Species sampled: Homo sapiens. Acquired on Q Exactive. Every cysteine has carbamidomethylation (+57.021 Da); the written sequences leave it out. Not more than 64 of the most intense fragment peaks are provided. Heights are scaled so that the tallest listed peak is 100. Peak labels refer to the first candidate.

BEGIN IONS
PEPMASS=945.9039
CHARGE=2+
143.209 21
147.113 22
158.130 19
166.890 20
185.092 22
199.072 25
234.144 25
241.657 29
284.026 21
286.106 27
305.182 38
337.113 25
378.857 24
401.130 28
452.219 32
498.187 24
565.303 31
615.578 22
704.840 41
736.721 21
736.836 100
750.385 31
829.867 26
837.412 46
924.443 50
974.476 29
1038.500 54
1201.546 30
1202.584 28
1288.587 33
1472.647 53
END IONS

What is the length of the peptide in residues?
Residues: 18.

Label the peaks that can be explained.
147.113	y(1) +K
234.144	y(2) +S
305.182	y(3) +A
452.219	y(4) +M(+15.99)
565.303	y(5) +L
750.385	y(7) +GQ
837.412	y(8) +S
924.443	y(9) +S
1038.500	y(10) +N
1201.546	y(11) +Y
1288.587	y(12) +S
1472.647	y(14) +PS
736.836	y(14)++
974.476	y(10)-CH4SO
704.840	y(14)-CH4SO++
199.072	b(2)-H2O
286.106	b(3)-H2O
401.130	b(4)-H2O
498.187	b(5)-H2O
185.092	int. PS

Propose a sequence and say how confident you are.
ESSDPSSYNSSGQLM(+15.99)ASK
Confidence: 99%

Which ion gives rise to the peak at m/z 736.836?
m/z 736.836 is labelled y(14)++, which refers to the last 14 residues (PSSYNSSGQLMASK), charge 2+.

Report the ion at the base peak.
m/z 736.836 represents y(14)++, namely the last 14 residues (PSSYNSSGQLMASK), charge 2+.

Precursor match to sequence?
-0.9 ppm, based on a calculated m/z of 945.9047.

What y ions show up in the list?
y1, y2, y3, y4, y5, y7, y8, y9, y10, y11, y12 and y14.